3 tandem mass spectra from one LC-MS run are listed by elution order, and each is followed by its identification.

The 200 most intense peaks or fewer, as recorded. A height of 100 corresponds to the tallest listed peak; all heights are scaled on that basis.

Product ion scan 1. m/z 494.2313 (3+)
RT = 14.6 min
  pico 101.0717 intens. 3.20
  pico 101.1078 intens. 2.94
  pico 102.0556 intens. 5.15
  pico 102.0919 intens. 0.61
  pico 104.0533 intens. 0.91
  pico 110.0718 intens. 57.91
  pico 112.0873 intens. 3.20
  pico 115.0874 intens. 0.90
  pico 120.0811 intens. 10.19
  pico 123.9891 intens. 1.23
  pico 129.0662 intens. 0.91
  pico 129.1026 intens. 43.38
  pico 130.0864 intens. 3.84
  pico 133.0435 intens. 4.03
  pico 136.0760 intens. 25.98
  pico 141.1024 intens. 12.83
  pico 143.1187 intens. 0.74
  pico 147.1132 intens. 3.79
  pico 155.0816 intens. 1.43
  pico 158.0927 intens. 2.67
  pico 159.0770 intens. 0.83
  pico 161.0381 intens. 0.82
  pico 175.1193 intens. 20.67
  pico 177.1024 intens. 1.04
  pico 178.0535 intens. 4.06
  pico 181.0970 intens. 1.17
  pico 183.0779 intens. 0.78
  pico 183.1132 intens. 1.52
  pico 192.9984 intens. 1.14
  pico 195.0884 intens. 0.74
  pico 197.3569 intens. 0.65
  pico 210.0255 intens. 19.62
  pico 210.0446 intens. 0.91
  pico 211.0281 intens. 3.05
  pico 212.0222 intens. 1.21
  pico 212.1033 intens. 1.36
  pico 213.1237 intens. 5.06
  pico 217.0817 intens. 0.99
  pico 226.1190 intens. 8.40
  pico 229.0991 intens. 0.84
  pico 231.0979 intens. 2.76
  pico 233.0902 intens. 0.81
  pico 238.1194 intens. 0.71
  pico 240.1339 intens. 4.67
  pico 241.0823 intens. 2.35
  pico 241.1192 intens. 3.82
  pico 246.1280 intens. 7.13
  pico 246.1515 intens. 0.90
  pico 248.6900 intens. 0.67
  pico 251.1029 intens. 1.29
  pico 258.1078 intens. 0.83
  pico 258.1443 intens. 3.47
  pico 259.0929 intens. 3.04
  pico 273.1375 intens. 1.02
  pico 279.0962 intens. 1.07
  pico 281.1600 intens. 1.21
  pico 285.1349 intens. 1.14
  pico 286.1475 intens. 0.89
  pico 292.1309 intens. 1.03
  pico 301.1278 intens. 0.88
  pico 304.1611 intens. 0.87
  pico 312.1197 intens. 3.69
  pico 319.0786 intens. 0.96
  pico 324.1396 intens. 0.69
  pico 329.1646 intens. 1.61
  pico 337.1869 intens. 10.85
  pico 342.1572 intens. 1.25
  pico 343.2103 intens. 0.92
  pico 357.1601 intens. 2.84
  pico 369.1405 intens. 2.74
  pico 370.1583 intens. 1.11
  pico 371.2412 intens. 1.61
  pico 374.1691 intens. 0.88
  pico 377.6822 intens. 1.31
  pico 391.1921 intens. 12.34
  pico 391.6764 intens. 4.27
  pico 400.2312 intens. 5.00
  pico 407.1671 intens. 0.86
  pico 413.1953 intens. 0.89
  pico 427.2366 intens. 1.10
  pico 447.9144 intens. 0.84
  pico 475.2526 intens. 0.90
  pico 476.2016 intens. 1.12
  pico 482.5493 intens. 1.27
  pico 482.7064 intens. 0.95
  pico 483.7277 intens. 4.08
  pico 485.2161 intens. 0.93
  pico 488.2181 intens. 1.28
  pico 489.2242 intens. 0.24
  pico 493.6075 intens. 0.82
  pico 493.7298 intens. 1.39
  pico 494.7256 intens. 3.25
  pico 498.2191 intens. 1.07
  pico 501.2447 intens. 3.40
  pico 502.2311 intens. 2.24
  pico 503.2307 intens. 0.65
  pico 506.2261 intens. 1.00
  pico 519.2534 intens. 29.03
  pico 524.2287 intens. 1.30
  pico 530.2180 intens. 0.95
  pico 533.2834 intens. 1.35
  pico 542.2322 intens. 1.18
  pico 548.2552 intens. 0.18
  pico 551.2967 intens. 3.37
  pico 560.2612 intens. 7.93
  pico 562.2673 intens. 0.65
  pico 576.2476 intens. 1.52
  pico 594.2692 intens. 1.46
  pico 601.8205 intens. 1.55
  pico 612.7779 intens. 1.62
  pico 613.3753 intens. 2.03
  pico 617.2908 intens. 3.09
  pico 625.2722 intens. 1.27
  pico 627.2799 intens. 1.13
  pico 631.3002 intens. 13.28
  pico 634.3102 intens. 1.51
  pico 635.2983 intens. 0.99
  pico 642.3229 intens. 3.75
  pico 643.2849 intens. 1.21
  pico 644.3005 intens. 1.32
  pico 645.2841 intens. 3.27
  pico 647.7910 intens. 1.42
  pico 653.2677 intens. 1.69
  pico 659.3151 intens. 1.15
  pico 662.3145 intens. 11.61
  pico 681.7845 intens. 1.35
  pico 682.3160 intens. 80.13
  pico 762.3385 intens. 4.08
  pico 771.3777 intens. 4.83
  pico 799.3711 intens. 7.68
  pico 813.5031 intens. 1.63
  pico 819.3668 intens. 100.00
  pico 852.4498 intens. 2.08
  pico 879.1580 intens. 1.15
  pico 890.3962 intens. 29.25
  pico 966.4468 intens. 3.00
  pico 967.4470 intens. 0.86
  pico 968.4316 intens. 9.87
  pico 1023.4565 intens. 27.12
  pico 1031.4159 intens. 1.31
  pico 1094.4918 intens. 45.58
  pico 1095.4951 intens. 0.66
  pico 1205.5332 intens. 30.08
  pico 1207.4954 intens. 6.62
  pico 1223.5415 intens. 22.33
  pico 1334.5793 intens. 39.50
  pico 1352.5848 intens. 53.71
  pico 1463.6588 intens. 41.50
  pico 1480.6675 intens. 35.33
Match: KEEAGFHYQSER (confidence 99%)
Modifications: none
Formula: C64H93N19O22
Error: -1.5 ppm
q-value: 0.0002
Labelled peaks: 175.1193 y1 +R, 304.1611 y2 +E, 391.1921 y3 +S, 519.2534 y4 +Q, 682.3160 y5 +Y, 819.3668 y6 +H, 966.4468 y7 +F, 483.7277 y7++, 1023.4565 y8 +G, 1094.4918 y9 +A, 1223.5415 y10 +E, 1352.5848 y11 +E, 258.1443 b2 +KE, 662.3145 b6, 799.3711 b7 +H, 158.0927 y1-NH3, 286.1475 y2-H2O, 374.1691 y3-NH3, 501.2447 y4-H2O, 502.2311 y4-NH3, 1205.5332 y10-H2O, 1334.5793 y11-H2O, 240.1339 b2-H2O, 241.1192 b2-NH3, 370.1583 b3-NH3, 498.2191 b5-NH3, 644.3005 b6-H2O, 645.2841 b6-NH3, 391.6764 b7-NH3++, 101.1078 a1, 771.3777 a7, 488.2181 prec-H2O+++, 129.0662 int AG, 217.0817 int SE, 231.0979 int EE-CO, 241.0823 int EE-H2O, 258.1078 int EAG, 259.0929 int EE, 285.1349 int FH, 292.1309 int YQ, 301.1278 int HY, 342.1572 int GFH, 413.1953 int AGFH, 101.0717 Imm-Q, 102.0556 Imm-E, 110.0718 Imm-H, 112.0873 Imm-R-NH3, 120.0811 Imm-F, 136.0760 Imm-Y, 503.2307 y4-NH3 isotope, 967.4470 y7 isotope, 1095.4951 y9 isotope

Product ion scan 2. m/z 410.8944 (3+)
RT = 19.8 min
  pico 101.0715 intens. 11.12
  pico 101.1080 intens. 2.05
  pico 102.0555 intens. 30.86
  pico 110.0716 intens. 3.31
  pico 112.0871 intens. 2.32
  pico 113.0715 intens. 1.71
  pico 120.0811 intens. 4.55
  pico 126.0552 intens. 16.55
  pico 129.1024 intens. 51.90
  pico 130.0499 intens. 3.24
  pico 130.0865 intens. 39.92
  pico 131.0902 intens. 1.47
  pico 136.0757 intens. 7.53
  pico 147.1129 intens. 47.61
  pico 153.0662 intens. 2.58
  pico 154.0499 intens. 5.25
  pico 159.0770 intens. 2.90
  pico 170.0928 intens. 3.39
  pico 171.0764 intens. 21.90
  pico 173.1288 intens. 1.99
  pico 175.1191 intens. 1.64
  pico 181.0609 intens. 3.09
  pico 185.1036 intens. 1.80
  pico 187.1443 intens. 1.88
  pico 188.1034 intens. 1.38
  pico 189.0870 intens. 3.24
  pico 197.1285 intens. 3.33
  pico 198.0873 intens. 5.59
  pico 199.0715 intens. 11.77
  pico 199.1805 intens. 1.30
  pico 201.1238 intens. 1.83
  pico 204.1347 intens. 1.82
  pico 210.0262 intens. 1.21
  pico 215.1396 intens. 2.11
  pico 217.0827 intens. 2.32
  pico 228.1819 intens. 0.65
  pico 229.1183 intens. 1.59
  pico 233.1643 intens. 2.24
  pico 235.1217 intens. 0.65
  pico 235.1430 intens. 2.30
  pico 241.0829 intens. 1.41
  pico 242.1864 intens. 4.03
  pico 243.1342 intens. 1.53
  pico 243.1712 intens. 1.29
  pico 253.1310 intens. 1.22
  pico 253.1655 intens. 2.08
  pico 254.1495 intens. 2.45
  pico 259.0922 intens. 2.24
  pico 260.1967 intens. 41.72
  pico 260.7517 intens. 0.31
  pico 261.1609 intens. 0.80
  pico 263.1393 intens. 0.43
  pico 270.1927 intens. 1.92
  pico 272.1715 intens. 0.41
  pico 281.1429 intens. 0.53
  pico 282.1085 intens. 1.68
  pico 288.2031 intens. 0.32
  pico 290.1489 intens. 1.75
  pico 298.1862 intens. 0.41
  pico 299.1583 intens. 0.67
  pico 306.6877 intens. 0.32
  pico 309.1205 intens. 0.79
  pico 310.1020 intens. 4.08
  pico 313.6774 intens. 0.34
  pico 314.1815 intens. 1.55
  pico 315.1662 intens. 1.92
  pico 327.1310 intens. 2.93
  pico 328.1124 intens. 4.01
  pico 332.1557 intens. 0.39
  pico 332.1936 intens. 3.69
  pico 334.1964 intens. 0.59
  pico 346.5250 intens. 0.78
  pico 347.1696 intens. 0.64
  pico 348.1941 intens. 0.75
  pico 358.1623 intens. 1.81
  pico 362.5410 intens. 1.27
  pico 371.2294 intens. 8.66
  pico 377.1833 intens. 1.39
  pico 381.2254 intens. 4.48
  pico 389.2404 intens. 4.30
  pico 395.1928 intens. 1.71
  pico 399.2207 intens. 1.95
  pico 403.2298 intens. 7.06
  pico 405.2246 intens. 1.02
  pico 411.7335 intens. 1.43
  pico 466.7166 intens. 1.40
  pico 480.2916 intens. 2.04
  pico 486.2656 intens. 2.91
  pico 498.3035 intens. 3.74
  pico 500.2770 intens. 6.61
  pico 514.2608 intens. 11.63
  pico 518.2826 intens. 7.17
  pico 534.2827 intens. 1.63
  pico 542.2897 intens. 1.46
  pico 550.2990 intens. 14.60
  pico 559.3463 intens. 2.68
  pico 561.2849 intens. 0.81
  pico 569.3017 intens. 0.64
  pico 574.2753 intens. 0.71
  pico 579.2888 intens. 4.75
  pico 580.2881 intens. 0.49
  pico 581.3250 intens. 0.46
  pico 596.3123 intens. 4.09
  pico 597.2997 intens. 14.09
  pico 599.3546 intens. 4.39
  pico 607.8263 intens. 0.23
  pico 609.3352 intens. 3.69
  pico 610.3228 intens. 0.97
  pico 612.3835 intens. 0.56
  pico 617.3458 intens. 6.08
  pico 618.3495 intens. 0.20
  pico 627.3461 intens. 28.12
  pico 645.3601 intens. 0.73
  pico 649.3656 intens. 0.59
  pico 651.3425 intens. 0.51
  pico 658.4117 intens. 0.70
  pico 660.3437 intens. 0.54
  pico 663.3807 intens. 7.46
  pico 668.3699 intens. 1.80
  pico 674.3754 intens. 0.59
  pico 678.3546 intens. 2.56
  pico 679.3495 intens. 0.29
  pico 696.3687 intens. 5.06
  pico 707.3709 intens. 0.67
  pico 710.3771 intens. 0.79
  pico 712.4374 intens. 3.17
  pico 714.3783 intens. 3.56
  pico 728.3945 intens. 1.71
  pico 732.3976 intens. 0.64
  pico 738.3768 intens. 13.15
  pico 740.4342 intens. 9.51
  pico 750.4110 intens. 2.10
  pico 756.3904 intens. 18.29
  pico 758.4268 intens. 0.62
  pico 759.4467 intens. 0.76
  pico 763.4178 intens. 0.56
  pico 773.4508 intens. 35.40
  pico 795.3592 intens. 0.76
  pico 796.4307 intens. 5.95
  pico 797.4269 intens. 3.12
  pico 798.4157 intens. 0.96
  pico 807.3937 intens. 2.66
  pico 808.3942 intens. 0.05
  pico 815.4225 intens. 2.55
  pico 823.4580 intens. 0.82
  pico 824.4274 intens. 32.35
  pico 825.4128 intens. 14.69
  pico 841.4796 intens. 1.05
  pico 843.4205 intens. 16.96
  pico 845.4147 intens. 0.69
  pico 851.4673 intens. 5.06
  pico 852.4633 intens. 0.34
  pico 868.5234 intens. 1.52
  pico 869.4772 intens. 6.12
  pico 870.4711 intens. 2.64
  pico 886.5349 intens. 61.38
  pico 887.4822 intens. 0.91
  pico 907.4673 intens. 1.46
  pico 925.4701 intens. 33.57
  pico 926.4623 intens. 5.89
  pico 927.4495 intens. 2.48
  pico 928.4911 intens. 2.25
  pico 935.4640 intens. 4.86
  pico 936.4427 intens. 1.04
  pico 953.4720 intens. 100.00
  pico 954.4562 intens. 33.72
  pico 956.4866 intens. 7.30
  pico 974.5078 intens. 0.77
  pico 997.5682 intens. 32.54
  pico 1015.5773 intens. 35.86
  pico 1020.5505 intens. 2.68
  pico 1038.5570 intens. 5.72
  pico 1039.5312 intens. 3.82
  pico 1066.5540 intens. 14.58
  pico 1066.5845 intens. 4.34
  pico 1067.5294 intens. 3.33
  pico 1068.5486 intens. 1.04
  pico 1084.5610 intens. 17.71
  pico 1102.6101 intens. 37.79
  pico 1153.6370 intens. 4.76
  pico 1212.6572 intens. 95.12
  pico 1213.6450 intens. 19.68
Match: QSELRVEELK (confidence 99%)
Modifications: none
Formula: C52H91N15O19
Error: -0.2 ppm
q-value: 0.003
Labelled peaks: 147.1129 y1 +K, 260.1967 y2 +L, 389.2404 y3 +E, 518.2826 y4 +E, 617.3458 y5 +V, 773.4508 y6 +R, 886.5349 y7 +L, 1015.5773 y8 +E, 1102.6101 y9 +S, 1084.5610 b9, 129.1024 y1-H2O, 130.0865 y1-NH3, 242.1864 y2-H2O, 243.1712 y2-NH3, 371.2294 y3-H2O, 868.5234 y7-H2O, 997.5682 y8-H2O, 198.0873 b2-H2O, 199.0715 b2-NH3, 327.1310 b3-H2O, 328.1124 b3-NH3, 596.3123 b5-H2O, 597.2997 b5-NH3, 696.3687 b6-NH3, 348.1941 b6-H2O++, 824.4274 b7-H2O, 825.4128 b7-NH3, 953.4720 b8-H2O, 954.4562 b8-NH3, 1066.5540 b9-H2O, 1067.5294 b9-NH3, 101.0715 a1, 188.1034 a2, 189.0870 int SE-CO, 201.1238 int VE-CO, 215.1396 int EL-CO, 217.0827 int SE, 229.1183 int VE, 241.0829 int EE-H2O, 243.1342 int EL, 259.0922 int EE, 270.1927 int LR, 358.1623 int VEE, 486.2656 int SELR, 498.3035 int ELRV, 514.2608 int RVEE, 101.1080 Imm-K, 102.0555 Imm-E, 112.0871 Imm-R-NH3, 131.0902 y1-NH3 isotope, 618.3495 y5 isotope
Probable second peptide in the scan: ASLFAQGK, charge 2, m/z 411.23; its peaks: 159.0770 b2, 204.1347 y2, 332.1936 y3, 403.2298 y4, 550.2990 y5, 663.3807 y6, 750.4110 y7

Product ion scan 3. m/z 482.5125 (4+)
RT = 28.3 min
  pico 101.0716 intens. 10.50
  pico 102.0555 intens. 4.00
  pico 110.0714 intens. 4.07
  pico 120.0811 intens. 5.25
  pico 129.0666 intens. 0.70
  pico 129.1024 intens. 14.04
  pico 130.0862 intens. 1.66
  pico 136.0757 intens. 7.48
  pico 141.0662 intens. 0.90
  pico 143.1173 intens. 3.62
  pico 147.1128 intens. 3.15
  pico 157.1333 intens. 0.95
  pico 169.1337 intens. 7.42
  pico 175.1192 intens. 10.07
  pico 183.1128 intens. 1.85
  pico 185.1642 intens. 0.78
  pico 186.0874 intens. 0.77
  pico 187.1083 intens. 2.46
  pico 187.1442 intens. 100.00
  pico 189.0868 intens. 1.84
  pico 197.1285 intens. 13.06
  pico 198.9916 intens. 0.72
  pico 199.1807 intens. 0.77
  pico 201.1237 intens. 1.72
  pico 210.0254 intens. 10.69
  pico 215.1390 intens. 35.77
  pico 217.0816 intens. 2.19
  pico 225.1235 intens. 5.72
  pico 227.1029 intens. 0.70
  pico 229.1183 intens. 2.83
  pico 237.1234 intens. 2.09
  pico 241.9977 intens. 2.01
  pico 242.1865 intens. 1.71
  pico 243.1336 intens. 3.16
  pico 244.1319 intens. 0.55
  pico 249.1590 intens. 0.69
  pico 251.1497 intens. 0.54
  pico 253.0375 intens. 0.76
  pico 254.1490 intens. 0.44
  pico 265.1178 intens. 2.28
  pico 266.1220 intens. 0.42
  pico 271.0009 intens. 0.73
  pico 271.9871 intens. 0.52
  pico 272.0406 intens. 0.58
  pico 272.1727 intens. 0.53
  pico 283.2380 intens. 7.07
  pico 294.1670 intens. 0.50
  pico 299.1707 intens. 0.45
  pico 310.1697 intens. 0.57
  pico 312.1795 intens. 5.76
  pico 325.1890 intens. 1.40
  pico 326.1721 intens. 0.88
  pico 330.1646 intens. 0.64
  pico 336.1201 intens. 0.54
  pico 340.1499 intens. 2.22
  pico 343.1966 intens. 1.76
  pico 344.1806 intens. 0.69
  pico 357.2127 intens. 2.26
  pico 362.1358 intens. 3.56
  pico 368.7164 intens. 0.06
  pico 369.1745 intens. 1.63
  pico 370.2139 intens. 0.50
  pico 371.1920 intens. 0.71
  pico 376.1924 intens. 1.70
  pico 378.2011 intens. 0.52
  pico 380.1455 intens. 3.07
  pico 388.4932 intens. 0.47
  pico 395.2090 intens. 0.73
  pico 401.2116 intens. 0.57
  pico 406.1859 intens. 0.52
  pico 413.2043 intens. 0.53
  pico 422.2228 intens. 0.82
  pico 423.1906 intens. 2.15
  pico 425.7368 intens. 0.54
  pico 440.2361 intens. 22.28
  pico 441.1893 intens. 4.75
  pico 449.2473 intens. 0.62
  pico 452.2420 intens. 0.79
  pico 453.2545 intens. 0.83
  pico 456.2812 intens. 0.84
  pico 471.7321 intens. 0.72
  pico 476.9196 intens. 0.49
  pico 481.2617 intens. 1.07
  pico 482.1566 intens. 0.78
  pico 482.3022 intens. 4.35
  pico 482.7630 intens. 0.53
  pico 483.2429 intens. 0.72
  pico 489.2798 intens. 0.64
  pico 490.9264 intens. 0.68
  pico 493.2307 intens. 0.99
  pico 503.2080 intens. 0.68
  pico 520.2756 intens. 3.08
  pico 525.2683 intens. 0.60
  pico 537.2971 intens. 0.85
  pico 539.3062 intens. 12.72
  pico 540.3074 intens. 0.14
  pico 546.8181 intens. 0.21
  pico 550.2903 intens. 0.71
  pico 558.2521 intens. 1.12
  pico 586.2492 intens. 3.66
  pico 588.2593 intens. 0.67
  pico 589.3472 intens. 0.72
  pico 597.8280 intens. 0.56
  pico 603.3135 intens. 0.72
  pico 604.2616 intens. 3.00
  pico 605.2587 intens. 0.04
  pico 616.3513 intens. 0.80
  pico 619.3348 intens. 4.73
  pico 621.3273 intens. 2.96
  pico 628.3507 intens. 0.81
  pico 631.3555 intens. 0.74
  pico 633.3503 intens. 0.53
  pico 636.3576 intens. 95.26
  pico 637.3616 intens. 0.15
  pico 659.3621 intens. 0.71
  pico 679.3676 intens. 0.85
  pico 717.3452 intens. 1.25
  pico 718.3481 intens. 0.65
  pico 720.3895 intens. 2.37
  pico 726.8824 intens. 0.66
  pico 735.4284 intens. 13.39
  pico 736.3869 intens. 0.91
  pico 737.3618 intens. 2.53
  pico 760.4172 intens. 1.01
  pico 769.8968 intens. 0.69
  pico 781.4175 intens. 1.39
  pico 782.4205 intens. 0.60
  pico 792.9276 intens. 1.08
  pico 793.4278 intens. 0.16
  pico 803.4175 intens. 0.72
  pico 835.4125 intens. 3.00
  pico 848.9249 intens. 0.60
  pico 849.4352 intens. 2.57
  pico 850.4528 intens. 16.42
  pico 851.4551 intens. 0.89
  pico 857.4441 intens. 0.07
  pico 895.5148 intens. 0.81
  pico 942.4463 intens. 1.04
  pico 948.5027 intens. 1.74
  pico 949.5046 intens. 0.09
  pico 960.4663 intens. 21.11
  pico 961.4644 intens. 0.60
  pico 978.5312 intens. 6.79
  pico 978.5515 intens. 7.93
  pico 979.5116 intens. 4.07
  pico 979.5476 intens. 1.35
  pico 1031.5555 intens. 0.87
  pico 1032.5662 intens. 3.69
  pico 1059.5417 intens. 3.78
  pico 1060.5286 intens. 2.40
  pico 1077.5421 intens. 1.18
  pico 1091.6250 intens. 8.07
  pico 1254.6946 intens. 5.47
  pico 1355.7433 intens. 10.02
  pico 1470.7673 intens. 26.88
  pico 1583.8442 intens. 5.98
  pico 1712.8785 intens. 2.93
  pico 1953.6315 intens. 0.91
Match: TIELDTYLKDVPVQHR (confidence 99%)
Modifications: none
Formula: C86H139N23O27
Error: -0.1 ppm
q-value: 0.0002
Labelled peaks: 175.1192 y1 +R, 312.1795 y2 +H, 440.2361 y3 +Q, 539.3062 y4 +V, 636.3576 y5 +P, 735.4284 y6 +V, 850.4528 y7 +D, 978.5515 y8 +K, 1091.6250 y9 +L, 1254.6946 y10 +Y, 1355.7433 y11 +T, 1470.7673 y12 +D, 490.9264 y12+++, 1583.8442 y13 +L, 1712.8785 y14 +E, 215.1390 b2 +TI, 344.1806 b3 +E, 294.1670 y2-H2O, 422.2228 y3-H2O, 619.3348 y5-NH3, 310.1697 y5-NH3++, 726.8824 y12-H2O++, 197.1285 b2-H2O, 326.1721 b3-H2O, 187.1442 a2, 189.0868 int DT-CO, 201.1237 int LD-CO, 217.0816 int DT, 225.1235 int IE-H2O, 229.1183 int LD, 237.1234 int TY-CO, 242.1865 int LK, 243.1336 int IE, 265.1178 int TY, 325.1890 int PVQ, 330.1646 int LDT, 343.1966 int KDV, 357.2127 int LKD, 362.1358 int DTY-H2O, 378.2011 int TYL, 380.1455 int DTY, 456.2812 int LKDV, 493.2307 int LDTY, 520.2756 int YLKD, 101.0716 Imm-Q, 102.0555 Imm-E, 110.0714 Imm-H, 136.0757 Imm-Y, 266.1220 int TY isotope, 540.3074 y4 isotope, 637.3616 y5 isotope, 851.4551 y7 isotope, 979.5476 y8 isotope

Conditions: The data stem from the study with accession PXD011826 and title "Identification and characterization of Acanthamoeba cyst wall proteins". Organism of origin: Acanthamoeba castellanii str. Neff. Experimental condition: strain: Neff; material: purified mature cyst walls. The proteins underwent trypsin digestion.